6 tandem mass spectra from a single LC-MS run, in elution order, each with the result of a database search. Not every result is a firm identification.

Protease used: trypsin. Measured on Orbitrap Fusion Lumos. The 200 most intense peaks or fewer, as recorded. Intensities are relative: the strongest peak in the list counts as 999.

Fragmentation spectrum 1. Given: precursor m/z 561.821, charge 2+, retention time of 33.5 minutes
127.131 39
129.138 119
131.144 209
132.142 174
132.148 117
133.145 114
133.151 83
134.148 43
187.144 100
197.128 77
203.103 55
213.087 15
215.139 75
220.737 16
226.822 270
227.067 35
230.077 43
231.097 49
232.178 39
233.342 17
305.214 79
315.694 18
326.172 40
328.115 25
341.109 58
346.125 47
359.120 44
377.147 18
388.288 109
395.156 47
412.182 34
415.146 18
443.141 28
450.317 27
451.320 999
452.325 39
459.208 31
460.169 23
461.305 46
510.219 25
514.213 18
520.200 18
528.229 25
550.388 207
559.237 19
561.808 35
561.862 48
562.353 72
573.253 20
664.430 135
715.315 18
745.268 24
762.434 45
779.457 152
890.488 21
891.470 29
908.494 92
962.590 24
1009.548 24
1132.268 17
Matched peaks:
451.320  y1 +K(+304.21)
550.388  y2 +V
664.430  y3 +N
779.457  y4 +D
908.494  y5 +E
1009.548  y6 +T
215.139  b2 +LT
459.208  b4 +ED
573.253  b5 +N
762.434  y4-NH3
890.488  y5-H2O
891.470  y5-NH3
197.128  b2-H2O
326.172  b3-H2O
187.144  a2
203.103  internal-TE-CO
213.087  internal-TE-H2O
230.077  internal-DN
231.097  internal-TE
328.115  internal-TED-H2O
341.109  internal-EDN-H2O
346.125  internal-TED
359.120  internal-EDN
460.169  internal-TEDN
305.214  intact tag
127.131  reporter
129.138  reporter
131.144  reporter
132.142  reporter
132.148  reporter
133.145  reporter
133.151  reporter
134.148  reporter
452.325  y1 M+1
Top hit: LTEDNVK(+304.21) [confident, 99%]

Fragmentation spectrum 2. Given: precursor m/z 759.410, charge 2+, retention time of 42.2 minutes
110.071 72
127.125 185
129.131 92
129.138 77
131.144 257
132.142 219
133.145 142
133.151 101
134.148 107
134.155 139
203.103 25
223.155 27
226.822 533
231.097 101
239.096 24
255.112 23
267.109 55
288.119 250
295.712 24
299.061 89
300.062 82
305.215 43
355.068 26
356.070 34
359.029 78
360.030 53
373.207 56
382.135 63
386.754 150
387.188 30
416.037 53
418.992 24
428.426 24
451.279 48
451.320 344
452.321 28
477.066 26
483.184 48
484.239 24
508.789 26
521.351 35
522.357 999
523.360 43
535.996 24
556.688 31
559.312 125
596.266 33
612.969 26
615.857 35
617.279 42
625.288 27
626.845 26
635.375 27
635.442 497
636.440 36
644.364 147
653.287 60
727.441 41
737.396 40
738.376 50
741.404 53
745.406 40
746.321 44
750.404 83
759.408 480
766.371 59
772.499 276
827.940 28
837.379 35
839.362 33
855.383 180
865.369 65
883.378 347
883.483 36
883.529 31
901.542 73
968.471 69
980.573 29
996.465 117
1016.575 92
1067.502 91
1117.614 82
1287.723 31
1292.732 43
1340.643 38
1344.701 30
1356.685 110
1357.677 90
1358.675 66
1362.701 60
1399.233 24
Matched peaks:
451.320  y1 +K(+304.21)
522.357  y2 +A
635.442  y3 +I
772.499  y4 +H
901.542  y5 +E
451.279  y5++
1016.575  y6 +D
508.789  y6++
1117.614  y7 +T
559.312  y7++
615.857  y8++ +L
1287.723  y9 +G
644.364  y9++
231.097  b2 +TE
288.119  b3 +G
617.279  b6 +LTD
746.321  b7 +E
883.378  b8 +H
996.465  b9 +I
1067.502  b10 +A
883.529  y5-H2O
484.239  b5-H2O
865.369  b8-H2O
203.103  a2
855.383  a8
968.471  a9
750.404  precursor-H2O++
759.408  precursor++
267.109  internal-EH
382.135  internal-DEH
387.188  internal-GLTD
483.184  internal-TDEH
110.071  imm(H)
305.215  intact tag
127.125  reporter
129.131  reporter
129.138  reporter
131.144  reporter
132.142  reporter
133.145  reporter
133.151  reporter
134.148  reporter
134.155  reporter
452.321  y1 M+1
523.360  y2 M+1
636.440  y3 M+1
Top hit: TEGLTDEHIAK(+304.21) [confident, 99%]

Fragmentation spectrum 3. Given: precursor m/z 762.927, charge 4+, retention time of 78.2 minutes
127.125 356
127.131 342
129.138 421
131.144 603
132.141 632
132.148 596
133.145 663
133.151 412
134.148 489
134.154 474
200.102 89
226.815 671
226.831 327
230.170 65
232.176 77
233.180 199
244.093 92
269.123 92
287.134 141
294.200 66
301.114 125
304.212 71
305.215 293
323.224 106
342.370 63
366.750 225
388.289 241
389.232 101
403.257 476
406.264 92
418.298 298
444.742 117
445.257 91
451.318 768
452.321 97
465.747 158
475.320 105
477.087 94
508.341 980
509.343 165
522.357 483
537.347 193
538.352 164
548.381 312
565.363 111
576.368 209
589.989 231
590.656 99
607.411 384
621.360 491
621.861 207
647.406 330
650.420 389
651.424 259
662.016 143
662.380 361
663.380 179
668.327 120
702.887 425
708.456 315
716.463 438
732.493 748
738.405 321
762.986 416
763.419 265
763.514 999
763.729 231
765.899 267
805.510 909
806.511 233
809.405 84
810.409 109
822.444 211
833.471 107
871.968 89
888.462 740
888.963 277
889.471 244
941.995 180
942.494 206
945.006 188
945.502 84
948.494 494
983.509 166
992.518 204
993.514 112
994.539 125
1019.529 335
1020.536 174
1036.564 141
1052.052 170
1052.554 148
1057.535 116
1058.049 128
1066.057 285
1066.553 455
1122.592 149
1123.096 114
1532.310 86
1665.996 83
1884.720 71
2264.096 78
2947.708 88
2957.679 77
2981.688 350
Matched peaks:
451.318  y1 +K(+304.21)
508.341  y2 +G
607.411  y3 +V
304.212  y3++
708.456  y4 +T
805.510  y5 +P
403.257  y5++
418.298  b1 +(+304.21)-L
475.320  b2 +G
576.368  b3 +T
647.406  b4 +A
833.471  b6 +EG
948.494  b7 +D
1019.529  b8 +A
941.995  b12++
992.518  b13++ +T
1066.057  b14++ +F
1122.592  b15++ +I
983.509  b13-H2O++
1057.535  b14-NH3++
244.093  internal-GDA
662.380  internal-NK(+304.21)D
305.215  intact tag
127.125  reporter
127.131  reporter
129.138  reporter
131.144  reporter
132.141  reporter
132.148  reporter
133.145  reporter
133.151  reporter
134.148  reporter
134.154  reporter
452.321  y1 M+1
509.343  y2 M+1
663.380  internal-NK(+304.21)D M+1
806.511  y5 M+1
942.494  b12++ M+1
1020.536  b8 M+1
1066.553  b14++ M+1
1123.096  b15++ M+1
Top hit: (+304.21)-LGTAEGDAW(+15.99)NK(+304.21)DTFIPTVGK(+304.21) [likely, 75%]

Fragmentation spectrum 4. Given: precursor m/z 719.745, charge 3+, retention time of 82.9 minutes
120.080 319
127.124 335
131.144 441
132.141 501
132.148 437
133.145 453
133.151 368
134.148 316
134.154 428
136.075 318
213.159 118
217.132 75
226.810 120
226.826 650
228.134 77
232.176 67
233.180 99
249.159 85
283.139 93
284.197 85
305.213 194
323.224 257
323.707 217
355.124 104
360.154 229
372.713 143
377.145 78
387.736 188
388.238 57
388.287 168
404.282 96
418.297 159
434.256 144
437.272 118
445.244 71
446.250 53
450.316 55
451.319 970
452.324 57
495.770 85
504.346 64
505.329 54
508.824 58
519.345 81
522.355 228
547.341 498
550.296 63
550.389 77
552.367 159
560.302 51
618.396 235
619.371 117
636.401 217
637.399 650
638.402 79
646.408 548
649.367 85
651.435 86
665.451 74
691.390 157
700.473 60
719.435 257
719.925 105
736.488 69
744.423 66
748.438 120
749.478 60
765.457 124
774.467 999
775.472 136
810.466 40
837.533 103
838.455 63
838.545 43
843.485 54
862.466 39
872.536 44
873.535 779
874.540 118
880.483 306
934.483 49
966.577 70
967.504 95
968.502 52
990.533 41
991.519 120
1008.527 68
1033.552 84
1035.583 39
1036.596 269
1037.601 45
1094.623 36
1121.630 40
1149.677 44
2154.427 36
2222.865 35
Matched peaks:
451.319  y1 +K(+304.21)
637.399  y2 +W
765.457  y3 +Q
880.483  y4 +N(+0.98)
1121.630  y6 +LQ
434.256  b1 +(+304.21)-E
547.341  b2 +L
646.408  b3 +V
774.467  b4 +Q
873.535  b5 +V
1036.596  b6 +Y
1149.677  b7 +L
991.519  y5-NH3
519.345  a2
213.159  internal-LV
228.134  internal-VQ
136.075  imm(Y)
305.213  intact tag
127.124  reporter
131.144  reporter
132.141  reporter
132.148  reporter
133.145  reporter
133.151  reporter
134.148  reporter
134.154  reporter
452.324  y1 M+1
638.402  y2 M+1
775.472  b4 M+1
874.540  b5 M+1
1037.601  b6 M+1
Top hit: (+304.21)-ELVQVYLQN(+0.98)QWK(+304.21) [confident, 98%]

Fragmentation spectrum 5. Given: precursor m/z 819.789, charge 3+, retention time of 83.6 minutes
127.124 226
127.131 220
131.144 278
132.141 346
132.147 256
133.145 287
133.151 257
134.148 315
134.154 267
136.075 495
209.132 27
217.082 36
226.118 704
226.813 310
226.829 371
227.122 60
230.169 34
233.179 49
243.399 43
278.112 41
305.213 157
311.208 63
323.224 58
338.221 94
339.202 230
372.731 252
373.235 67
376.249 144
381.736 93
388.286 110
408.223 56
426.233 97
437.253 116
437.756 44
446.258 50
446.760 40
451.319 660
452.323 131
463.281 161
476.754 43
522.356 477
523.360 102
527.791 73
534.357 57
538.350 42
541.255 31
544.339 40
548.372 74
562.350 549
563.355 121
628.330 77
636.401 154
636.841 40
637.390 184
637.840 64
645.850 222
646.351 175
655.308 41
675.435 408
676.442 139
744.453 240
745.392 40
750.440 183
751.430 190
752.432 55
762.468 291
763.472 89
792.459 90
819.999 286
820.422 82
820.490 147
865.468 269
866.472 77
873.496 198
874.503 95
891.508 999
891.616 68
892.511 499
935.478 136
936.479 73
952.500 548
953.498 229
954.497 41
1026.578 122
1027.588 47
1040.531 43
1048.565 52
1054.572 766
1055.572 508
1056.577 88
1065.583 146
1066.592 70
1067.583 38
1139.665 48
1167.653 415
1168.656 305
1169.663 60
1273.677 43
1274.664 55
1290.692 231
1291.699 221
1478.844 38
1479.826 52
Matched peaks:
451.319  y1 +K(+304.21)
522.356  y2 +A
636.401  y3 +N
751.430  y4 +N(+0.98)
865.468  y5 +N
952.500  y6 +S
476.754  y6++
1065.583  y7 +I
1290.692  y9 +PQ
645.850  y9++
376.249  b1 +(+304.21)-A
463.281  b2 +S
562.350  b3 +V
675.435  b4 +L
762.468  b5 +S
891.508  b6 +E
1054.572  b7 +Y
1167.653  b8 +L
935.478  y6-NH3
1048.565  y7-NH3
1273.677  y9-NH3
636.841  y9-H2O++
544.339  b3-H2O
744.453  b5-H2O
873.496  b6-H2O
534.357  a3
1026.578  a7
1139.665  a8
217.082  internal-SE
226.118  internal-PQ
339.202  internal-LPQ
426.233  internal-PQIS
655.308  internal-PQISNN(+0.98)
136.075  imm(Y)
305.213  intact tag
127.124  reporter
127.131  reporter
131.144  reporter
132.141  reporter
132.147  reporter
133.145  reporter
133.151  reporter
134.148  reporter
134.154  reporter
227.122  internal-PQ M+1
452.323  y1 M+1
523.360  y2 M+1
563.355  b3 M+1
646.351  y9++ M+1
676.442  b4 M+1
752.432  y4 M+1
763.472  b5 M+1
866.472  y5 M+1
874.503  b6-H2O M+1
892.511  b6 M+1
936.479  y6-NH3 M+1
953.498  y6 M+1
954.497  y6 M+2
1027.588  a7 M+1
1055.572  b7 M+1
1056.577  b7 M+2
1066.592  y7 M+1
1168.656  b8 M+1
1169.663  b8 M+2
1291.699  y9 M+1
Top hit: (+304.21)-ASVLSEYLPQISNN(+0.98)NAK(+304.21) [possible, 45%]; or (+304.21)-ASVLSEYLPQISNNN(+0.98)AK(+304.21) [unlikely, 30%]; or (+304.21)-ASVLSEYLPQISN(+0.98)NNAK(+304.21) [unlikely, 25%]
Localization is not certain.

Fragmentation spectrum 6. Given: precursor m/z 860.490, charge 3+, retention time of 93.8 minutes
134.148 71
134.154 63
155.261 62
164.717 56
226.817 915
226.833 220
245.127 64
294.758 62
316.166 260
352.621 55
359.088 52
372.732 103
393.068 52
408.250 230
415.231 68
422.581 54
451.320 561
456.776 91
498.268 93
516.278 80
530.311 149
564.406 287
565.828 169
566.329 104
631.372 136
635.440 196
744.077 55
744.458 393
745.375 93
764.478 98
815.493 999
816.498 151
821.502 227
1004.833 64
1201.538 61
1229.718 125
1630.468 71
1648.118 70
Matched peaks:
451.320  y1 +K(+304.21)
564.406  y2 +L
635.440  y3 +A
764.478  y4 +E
821.502  y5 +G
631.372  b4
744.458  b5 +L
815.493  b6 +A
1229.718  b10
245.127  internal-PF
316.166  internal-APF
415.231  internal-PFAV
516.278  internal-PFAVT
134.148  reporter
134.154  reporter
816.498  b6 M+1
Top hit: (+304.21)-PASALAPFAVTADELGEALK(+304.21) [probable, 90%]